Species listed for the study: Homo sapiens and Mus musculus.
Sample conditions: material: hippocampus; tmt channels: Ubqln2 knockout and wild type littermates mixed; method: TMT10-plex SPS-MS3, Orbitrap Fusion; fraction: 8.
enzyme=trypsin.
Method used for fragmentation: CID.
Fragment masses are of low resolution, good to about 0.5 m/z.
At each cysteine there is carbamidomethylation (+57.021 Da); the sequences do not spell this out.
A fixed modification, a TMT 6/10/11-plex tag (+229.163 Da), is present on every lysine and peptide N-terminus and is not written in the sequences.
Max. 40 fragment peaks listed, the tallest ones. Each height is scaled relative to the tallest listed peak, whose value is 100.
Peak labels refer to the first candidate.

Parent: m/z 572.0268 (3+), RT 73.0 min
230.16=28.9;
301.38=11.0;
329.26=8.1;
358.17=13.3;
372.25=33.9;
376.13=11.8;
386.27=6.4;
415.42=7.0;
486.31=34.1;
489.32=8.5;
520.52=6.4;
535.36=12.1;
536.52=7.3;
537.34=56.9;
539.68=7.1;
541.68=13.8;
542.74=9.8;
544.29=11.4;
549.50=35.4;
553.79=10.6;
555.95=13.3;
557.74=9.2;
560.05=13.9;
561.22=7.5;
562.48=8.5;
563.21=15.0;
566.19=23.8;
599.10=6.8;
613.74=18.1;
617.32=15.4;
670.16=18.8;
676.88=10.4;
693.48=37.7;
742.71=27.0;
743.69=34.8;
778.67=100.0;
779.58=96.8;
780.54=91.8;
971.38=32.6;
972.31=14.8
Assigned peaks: 329.26 (b1), 358.17 (a2 or y1-18), 372.25 (b3^2), 376.13 (y1), 386.27 (b2), 486.31 (y7^2), 489.32 (y2), 549.50 (b6^2), 560.05 (y3), 566.19 (parent-18^3), 599.10 (y4-18), 613.74 (b8^2), 617.32 (y4), 670.16 (b9^2), 693.48 (y9^2), 971.38 (y7), 972.31 (y7 iso1)
Putative peptide: VGKPPCGALK
Posterior probability: 0.99
Modified residues: only the fixed ones; Elemental formula: C69[13C]12H139N16[15N]3O18S; Theoretical neutral mass: 1713.0580 Da; Precursor error: +0.3 ppm; Matched intensity: 36%; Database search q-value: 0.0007; Species: Mus musculus